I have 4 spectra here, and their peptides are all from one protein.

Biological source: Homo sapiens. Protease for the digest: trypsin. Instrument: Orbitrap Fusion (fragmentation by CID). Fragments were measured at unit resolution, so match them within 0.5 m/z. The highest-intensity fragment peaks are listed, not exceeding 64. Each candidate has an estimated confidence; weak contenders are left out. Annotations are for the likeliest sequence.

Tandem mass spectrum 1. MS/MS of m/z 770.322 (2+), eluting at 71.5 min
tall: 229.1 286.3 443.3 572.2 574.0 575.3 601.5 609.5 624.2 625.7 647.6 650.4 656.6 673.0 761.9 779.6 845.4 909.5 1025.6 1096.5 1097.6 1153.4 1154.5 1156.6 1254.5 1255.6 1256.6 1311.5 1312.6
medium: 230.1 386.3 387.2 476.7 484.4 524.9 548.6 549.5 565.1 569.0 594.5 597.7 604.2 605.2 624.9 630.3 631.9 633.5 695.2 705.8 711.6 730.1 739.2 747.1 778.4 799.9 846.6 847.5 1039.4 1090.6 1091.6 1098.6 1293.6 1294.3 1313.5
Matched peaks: y2 229.1 | y3 286.3 | y4 387.2 | b5 604.2 | b12 2+ 656.6 | y7 778.4 | b8 909.5 | y10 1096.5 | b10 1153.4 | b11 1254.5 | b12-H2O 1293.6 | b12 1311.5 | b12 M+1 1312.6
Candidates: {"GRDDC(cam)GTFEDTGPL": "99%"}

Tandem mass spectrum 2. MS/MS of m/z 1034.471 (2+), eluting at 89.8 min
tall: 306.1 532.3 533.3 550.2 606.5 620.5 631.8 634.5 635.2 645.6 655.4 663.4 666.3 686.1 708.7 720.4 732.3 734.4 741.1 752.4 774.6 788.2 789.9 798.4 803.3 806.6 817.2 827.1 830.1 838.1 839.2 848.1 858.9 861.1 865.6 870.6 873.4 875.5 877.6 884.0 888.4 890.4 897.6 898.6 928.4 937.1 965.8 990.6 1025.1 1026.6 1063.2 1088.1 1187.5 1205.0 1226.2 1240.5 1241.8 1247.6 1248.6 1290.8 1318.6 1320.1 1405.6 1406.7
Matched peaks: b3 306.1 | y5 532.3 | b5 550.2 | b7-H2O 732.3 | b8-H2O 803.3 | y8 888.4 | y11 1247.6 | y11 M+1 1248.6 | y12 1318.6 | y13 1405.6 | y13 M+1 1406.7
Candidates: {"SFAEDISADEDDQILSQGK": "99%"}

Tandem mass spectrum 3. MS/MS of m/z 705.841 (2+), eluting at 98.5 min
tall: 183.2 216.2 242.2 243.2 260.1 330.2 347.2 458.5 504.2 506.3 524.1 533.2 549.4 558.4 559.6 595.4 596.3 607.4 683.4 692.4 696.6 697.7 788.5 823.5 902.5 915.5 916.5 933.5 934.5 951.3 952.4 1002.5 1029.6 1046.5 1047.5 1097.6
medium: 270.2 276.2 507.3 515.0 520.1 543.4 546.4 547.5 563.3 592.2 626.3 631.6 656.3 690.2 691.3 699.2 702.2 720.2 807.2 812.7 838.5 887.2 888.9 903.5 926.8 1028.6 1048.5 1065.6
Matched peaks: y2-H2O 242.2 | y2 260.1 | b2 276.2 | y3 347.2 | b4 504.2 | a5 563.3 | y7 691.3 | precursor-H2O 2+ 696.6 | b6-H2O 702.2 | b6 720.2 | b9 951.3 | b10-H2O 1046.5 | b10-H2O M+1 1047.5
Candidates: {"FQDLSEGSSISQL": "99%"}

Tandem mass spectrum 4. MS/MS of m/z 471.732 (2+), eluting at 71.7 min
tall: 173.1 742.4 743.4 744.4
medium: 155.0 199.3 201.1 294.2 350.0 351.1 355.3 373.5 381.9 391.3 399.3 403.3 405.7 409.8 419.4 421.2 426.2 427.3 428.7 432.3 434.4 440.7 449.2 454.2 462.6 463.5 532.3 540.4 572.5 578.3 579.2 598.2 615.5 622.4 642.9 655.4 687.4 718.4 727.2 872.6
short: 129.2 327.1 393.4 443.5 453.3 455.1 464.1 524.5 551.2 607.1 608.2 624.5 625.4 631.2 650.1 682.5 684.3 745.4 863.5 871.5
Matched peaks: a2 173.1 | b2 201.1 | y2 294.2 | y3 393.4 | b4 403.3 | precursor-H2O 2+ 462.6 | b5-H2O 532.3 | y4 540.4 | b6-H2O 631.2 | y5 655.4 | y6 742.4 | y7 871.5
Candidates: {"AESDFVKF": "99%"}

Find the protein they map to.
Ribosomal RNA processing protein 1 homolog B (RRP1B, Q14684).

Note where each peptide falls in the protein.
GRDDCGTFEDTGPL (282-295), FQDLSEGSSISQL (331-343), SFAEDISADEDDQILSQGK (344-362), AESDFVKF (638-645).

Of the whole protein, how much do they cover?
Coverage: 54 of 758 residues, 7%.